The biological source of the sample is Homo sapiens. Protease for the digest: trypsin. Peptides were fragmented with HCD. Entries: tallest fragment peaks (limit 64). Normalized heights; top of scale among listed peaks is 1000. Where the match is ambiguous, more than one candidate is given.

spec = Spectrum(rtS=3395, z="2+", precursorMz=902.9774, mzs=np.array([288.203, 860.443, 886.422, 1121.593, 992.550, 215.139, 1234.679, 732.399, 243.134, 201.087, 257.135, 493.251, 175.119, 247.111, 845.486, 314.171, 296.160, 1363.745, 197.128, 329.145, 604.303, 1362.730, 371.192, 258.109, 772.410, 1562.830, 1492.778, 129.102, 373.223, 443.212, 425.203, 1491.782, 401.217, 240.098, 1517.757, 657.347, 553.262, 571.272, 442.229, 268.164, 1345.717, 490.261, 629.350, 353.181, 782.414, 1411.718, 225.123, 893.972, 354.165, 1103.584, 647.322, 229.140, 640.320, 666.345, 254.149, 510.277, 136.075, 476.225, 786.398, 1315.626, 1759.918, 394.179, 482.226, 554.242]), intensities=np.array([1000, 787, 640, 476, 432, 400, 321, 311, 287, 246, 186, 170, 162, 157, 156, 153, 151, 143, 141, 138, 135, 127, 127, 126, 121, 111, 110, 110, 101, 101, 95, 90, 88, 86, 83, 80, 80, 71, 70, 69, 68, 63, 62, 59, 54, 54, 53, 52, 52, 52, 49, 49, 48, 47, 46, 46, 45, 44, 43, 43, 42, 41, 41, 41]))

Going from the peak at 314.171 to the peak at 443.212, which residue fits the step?
Delta = 129.041; match: glutamate (E) (residue mass 129.043).

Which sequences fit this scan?
ELAEQLEFIKNSDIR
Certainty: 99%

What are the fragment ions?
| m/z | ion |
|---|---|
| 175.12 | y1 |
| 201.09 | int AE |
| 215.14 | a2 |
| 225.12 | b2-H2O |
| 240.10 | int EQ-H2O |
| 243.13 | b2 |
| 258.11 | int EQ |
| 288.20 | y2 |
| 296.16 | b3-H2O |
| 314.17 | b3 |
| 329.15 | int AEQ |
| 353.18 | int EQL-H2O |
| 371.19 | int EQL |
| 425.20 | b4-H2O |
| 442.23 | int LAEQ |
| 443.21 | b4 |
| 490.26 | y4 |
| 553.26 | b5-H2O |
| 554.24 | b5-NH3 |
| 571.27 | b5 |
| 604.30 | y5 |
| 666.35 | b6-H2O |
| 732.40 | y6 |
| 845.49 | y7 |
| 893.97 | precursor-H2O(2+) |
| 992.55 | y8 |
| 1103.58 | y9-H2O |
| 1121.59 | y9 |
| 1234.68 | y10 |
| 1345.72 | y11-NH3 |
| 1362.73 | y11 |
| 1363.75 | y11 M+1 |
| 1491.78 | y12 |
| 1492.78 | y12 M+1 |
| 1517.76 | b13 |

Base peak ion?
It is y2 at m/z 288.203: the last 2 residues (IR), charge 1+.

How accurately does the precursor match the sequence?
Calc. m/z 902.9756, error +2.0 ppm.

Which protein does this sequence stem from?
Laminin subunit beta-1 (LAMB1, P07942), residues 1301 to 1315.

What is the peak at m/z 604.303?
m/z: 604.303 | Ion: y5 | Description: the last 5 residues (NSDIR), charge 1+